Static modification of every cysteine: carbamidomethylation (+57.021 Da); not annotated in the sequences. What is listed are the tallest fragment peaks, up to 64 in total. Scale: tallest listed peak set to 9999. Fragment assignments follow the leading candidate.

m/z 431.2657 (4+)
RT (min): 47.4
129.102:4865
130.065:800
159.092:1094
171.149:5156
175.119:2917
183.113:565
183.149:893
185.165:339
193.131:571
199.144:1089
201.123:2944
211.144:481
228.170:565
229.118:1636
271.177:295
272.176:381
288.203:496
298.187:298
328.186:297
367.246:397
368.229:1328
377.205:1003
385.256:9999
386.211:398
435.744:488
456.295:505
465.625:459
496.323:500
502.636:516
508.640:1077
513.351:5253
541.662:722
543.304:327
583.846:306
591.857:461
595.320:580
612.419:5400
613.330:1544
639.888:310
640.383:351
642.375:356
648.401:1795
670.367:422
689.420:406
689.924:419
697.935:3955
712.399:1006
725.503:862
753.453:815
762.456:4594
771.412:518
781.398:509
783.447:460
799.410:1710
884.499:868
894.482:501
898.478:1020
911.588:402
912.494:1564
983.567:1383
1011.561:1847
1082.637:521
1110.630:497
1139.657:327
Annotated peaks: W immonium = 159.092 | a2 = 171.149 | y1 = 175.119 | int PI-CO = 183.149 | y3 2+ = 193.131 | b2 = 199.144 | int VE-CO = 201.123 | int PI = 211.144 | int VK = 228.170 | int VE = 229.118 | y2-NH3 = 271.177 | y2 = 288.203 | b3 = 328.186 | y3-H2O = 367.246 | y3-NH3 = 368.229 | y3 = 385.256 | y7 2+ = 456.295 | y11 3+ = 465.625 | y4-NH3 = 496.323 | y12 3+ = 508.640 | y4 = 513.351 | y13 3+ = 541.662 | y9 2+ = 591.857 | y5 = 612.419 | y10-NH3 2+ = 639.888 | y10 2+ = 648.401 | y11-NH3 2+ = 689.420 | y11-NH3 2+ isotope = 689.924 | y11 2+ = 697.935 | y6 = 725.503 | y12-H2O 2+ = 753.453 | y12 2+ = 762.456 | y7 = 911.588 | a9 = 1082.637 | b9 = 1110.630
Sequence: VVEVIRDWLVKPIR
Conf.: 99%
Other possibilities: n/a
Formula: C81H136N22O19
Monoisotopic mass: 1721.0352 Da
Mass error: -0.9 ppm
Bonds covered: 12 of 13
Source protein: Titin (TTN, Q8WZ42)
Location: 12227-12240
Species: Homo sapiens
Neutral mass: 1721.034 Da
Residues whose order the peaks leave open: R6-D7

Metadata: The specimen is from Homo sapiens. The sample: clinical group: histologically normal; time: fetal; material: heart; extract: basic reversed-phase peptide fractionation; method: basic reversed-phase fractionation, LTQ Orbitrap Elite; fraction: 01. Digestion enzyme: trypsin. Spectra were acquired by HCD fragmentation.